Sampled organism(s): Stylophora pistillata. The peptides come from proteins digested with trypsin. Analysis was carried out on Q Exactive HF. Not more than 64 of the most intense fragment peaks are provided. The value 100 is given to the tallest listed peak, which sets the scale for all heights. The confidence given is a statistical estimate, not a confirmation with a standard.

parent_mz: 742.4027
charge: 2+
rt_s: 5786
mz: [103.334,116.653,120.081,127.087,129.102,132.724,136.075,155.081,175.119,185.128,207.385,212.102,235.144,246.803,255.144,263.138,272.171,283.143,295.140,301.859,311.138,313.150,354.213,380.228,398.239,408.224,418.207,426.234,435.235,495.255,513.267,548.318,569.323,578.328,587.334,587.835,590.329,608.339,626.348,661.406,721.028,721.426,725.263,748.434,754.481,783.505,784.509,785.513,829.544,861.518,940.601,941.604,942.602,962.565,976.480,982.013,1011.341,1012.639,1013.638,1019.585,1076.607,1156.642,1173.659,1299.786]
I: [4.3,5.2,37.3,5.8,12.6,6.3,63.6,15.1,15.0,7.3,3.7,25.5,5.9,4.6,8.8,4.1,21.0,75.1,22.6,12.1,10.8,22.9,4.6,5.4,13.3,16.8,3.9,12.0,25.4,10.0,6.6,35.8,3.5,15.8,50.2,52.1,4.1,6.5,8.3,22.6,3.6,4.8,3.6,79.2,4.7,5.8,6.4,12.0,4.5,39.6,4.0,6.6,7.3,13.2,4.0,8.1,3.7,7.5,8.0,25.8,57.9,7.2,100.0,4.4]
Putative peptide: not identified
Neutral mass: 1482.791 Da